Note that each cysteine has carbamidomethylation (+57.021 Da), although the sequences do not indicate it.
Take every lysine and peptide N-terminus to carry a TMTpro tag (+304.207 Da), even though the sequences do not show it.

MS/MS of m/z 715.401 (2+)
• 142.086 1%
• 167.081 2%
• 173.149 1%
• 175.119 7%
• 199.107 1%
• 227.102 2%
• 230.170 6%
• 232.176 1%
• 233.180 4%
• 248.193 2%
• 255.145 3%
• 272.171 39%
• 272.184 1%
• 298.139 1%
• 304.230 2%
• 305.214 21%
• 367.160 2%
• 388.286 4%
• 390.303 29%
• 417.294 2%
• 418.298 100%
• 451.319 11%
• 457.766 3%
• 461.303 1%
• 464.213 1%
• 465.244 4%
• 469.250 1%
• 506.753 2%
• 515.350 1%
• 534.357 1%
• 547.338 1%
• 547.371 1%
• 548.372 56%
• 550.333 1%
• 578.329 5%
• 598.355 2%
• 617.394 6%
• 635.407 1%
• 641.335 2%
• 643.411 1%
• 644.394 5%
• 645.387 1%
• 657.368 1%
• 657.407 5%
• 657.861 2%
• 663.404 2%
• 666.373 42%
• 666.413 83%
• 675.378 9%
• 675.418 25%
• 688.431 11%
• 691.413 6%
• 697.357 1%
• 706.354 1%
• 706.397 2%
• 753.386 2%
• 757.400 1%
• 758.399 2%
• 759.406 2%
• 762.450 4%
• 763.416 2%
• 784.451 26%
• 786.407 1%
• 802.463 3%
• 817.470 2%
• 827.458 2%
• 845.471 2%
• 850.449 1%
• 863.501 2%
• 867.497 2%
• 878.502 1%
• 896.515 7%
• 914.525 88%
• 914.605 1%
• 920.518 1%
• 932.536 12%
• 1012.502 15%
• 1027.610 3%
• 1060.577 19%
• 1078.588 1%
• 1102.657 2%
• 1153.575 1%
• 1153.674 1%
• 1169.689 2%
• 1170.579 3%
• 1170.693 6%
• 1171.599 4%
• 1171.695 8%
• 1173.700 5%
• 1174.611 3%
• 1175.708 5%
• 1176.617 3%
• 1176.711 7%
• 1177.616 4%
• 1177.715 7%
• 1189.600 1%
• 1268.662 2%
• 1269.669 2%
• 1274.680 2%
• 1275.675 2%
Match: IPEAS[+79.9663]PK
Match probability: 0.99
PTMs: phosphorylation on S5; Protein match: Ninein (NIN, Q8N4C6); Species: Homo sapiens; Residues the ladder does not order: A4-S5
Fragment assignments: y1 = 451.32, y2 = 548.37, y4 = 786.41, y6 = 1012.50, y6²⁺ = 506.75, b1 = 418.30, b2 = 515.35, b3 = 644.39, y3-H3PO4 = 617.39, y3-H2O = 697.36, y4-H3PO4 = 688.43, y5-H3PO4 = 817.47, y6-H3PO4 = 914.53, y6-H3PO4²⁺ = 457.77, b5-H3PO4 = 784.45, a1 = 390.30, precursor-H3PO4²⁺ = 666.41, precursor-H2O²⁺ = 706.40, internal PE-CO = 199.11, internal PE = 227.10, internal PEA = 298.14, cleaved tag = 305.21

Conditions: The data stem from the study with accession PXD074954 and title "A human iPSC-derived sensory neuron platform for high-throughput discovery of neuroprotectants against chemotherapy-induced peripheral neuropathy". Material from Homo sapiens was analysed. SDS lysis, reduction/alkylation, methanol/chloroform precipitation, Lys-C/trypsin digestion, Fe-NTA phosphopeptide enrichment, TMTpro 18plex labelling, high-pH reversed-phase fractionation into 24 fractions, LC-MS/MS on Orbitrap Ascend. The sample: run type: fraction series; extract: Fe-NTA phosphopeptide enrichment; fraction: 24. The digestion used trypsin. The spectra come from Orbitrap Ascend, and fragmentation was by HCD.